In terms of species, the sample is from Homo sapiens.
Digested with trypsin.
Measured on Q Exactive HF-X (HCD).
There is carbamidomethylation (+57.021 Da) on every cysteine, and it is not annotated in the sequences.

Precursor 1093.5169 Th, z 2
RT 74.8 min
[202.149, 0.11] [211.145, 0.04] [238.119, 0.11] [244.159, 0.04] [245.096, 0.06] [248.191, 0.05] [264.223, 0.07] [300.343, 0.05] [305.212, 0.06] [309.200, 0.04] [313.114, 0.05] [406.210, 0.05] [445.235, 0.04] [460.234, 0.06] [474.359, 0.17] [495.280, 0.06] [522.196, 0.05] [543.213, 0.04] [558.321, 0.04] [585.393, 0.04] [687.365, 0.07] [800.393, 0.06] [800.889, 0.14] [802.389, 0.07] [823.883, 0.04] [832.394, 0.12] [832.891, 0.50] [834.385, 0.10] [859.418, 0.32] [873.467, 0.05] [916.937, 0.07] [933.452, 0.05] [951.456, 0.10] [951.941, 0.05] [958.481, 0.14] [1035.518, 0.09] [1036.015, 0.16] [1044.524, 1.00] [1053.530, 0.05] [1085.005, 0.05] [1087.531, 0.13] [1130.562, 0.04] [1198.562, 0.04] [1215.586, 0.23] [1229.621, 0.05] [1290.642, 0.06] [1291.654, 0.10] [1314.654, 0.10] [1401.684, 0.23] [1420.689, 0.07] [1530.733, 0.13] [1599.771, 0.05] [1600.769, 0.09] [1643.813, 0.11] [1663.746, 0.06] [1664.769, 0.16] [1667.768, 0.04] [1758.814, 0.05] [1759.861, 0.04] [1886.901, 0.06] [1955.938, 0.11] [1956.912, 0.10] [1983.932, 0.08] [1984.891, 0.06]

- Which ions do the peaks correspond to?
  y2 +QR(+6.02) 309.20; y3 +W 495.28; y6 +GSY 802.39; y7 +G 859.42; y8 +V 958.48; y9 +E 1087.53; y10 +Q 1215.59; y11 +V 1314.65; y12 +S 1401.68; y13 +E 1530.73; y14 +L 1643.81; y16 +QD 1886.90; b4 543.21; y10-NH3 1198.56; y17-H3PO4 1955.94; b2-H3PO4 202.15; b4-H3PO4 445.24; b5-H3PO4 558.32; b6-H3PO4 687.37; b8-H3PO4 873.47; b10-H3PO4 1130.56; b11-H3PO4 1229.62; p-H3PO4++ 1044.52; p-NH3++ 1085.01

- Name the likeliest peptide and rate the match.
  K(+4.03)S(+79.97)QDLESVQEVGGSYWQR(+6.02) (confidence 0.99)

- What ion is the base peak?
  The ion p-H3PO4++ accounts for m/z 1044.524: the whole peptide after loss of phosphoric acid.

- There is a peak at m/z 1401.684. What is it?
  That peak, m/z 1401.684, is y12: the last 12 residues (SVQEVGGSYWQR), charge 1+.

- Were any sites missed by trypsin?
  No missed cleavages.